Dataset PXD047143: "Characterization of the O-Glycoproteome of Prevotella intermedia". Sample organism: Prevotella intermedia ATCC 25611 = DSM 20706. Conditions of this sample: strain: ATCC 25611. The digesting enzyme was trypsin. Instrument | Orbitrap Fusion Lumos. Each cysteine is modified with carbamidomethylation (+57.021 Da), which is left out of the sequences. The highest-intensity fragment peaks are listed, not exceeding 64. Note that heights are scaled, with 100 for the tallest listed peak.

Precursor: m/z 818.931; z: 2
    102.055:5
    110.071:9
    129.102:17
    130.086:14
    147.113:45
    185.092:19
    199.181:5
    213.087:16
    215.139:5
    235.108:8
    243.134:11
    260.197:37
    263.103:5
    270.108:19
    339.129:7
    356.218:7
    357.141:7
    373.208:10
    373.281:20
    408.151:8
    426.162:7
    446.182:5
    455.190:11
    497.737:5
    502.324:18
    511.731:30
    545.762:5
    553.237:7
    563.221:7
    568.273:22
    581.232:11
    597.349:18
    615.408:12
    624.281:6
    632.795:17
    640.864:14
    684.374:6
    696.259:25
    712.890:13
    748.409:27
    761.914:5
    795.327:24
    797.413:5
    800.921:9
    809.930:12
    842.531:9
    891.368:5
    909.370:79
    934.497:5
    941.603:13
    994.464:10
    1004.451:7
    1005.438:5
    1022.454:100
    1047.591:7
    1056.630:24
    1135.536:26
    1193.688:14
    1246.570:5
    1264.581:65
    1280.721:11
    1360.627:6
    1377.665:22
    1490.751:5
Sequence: (+26)-DAGSSHDVNIIELIK
Est. probability: 0.60
Close rivals: none
Measured neutral mass: 1635.847 Da
What each peak is: E immonium at 102.055; H immonium at 110.071; y1-H2O at 129.102; y1-NH3 at 130.086; y1 at 147.113; a2 at 185.092; b2 at 213.087; IE-CO internal at 215.139; IE internal at 243.134; y2 at 260.197; b3 at 270.108; b4-H2O at 339.129; IIE internal at 356.218; b4 at 357.141; y3 at 373.281; b5-H2O at 426.162; b9-H2O^2 at 446.182; b9^2 at 455.190; y4 at 502.324; b10^2 at 511.731; a6 at 553.237; b6-H2O at 563.221; b11^2 at 568.273; b6 at 581.232; y10^2 at 597.349; y5 at 615.408; b12-NH3^2 at 624.281; b12^2 at 632.795; y11^2 at 640.864; y12^2 at 684.374; b7 at 696.259; y13^2 at 712.890; y14^2 at 748.409; b8 at 795.327; parent-H2O^2 at 809.930; y7 at 842.531; b9 at 909.370; y8 at 941.603; a10 at 994.464; b10-H2O at 1004.451; b10 at 1022.454; y9 at 1056.630; b11 at 1135.536; y10 at 1193.688; b12-H2O at 1246.570; b12 at 1264.581; y11 at 1280.721; b13-NH3 at 1360.627; b13 at 1377.665; b14 at 1490.751